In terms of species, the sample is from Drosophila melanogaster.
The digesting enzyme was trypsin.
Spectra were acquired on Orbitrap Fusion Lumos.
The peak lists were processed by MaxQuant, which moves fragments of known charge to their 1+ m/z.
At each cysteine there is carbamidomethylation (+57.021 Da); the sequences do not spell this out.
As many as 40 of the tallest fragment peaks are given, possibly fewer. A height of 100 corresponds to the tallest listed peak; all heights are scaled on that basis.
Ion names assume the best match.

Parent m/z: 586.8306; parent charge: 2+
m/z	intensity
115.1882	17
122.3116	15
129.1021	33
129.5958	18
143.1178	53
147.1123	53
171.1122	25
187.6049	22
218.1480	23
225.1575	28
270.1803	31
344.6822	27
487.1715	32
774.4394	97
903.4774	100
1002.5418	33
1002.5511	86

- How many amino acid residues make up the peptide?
  Length: 11 residues.

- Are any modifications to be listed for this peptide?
  No.

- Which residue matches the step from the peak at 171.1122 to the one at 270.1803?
  The observed gap, 99.0681, agrees with the residue mass of valine (V), 99.0684.

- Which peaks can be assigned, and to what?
  129.1021 y1-H2O+, 143.1178 a2+, 147.1123 y1+, 171.1122 b2+, 218.1480 y2+, 270.1803 b3+, 774.4394 y7+, 903.4774 y8+, 1002.5511 y9+

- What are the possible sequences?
  GLVEADKEIAK (0.99)

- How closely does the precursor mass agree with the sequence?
  Expected m/z 586.8297; deviation +1.5 ppm.